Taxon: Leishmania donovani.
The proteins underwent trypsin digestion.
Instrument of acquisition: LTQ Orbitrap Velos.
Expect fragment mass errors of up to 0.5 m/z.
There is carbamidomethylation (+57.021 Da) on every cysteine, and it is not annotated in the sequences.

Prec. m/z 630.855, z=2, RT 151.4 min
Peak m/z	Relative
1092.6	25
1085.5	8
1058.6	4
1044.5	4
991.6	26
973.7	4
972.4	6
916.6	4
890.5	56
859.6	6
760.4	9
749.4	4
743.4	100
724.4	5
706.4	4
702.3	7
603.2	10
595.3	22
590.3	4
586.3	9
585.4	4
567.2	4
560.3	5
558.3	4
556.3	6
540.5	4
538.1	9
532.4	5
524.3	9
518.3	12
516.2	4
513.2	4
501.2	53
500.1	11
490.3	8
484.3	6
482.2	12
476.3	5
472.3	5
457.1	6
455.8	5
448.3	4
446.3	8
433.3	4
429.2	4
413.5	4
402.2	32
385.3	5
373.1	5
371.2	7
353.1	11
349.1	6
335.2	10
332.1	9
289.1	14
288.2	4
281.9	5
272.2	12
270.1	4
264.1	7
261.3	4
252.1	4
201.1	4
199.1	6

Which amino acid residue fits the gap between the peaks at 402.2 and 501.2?
The match is valine (V): gap 99.0, residue mass 99.1.

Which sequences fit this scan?
APTTFLEVLNR
Confidence: 0.99

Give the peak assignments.
b3-H2O at 252.1 | b3 at 270.1 | y2-NH3 at 272.2 | y2 at 289.1 | b4-H2O at 353.1 | b4 at 371.2 | y3 at 402.2 | y4-NH3 at 484.3 | b5-H2O at 500.1 | y4 at 501.2 | b5 at 518.3 | y10-H2O++ at 586.3 | y10++ at 595.3 | y6 at 743.4 | b7 at 760.4 | y7 at 890.5 | b9 at 972.4 | y8 at 991.6 | y9 at 1092.6

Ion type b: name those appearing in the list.
b3, b4, b5, b7 and b9.

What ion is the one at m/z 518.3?
m/z 518.3 is assigned as b5, that is, the first 5 residues (APTTF), charge 1+.

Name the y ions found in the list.
y2, y3, y4, y6, y7, y8, y9 and y10.

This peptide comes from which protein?
Uncharacterized protein (LdCL_180007700, A0A3Q8IJM4), residues 511 to 521 (shared; other genes: 2).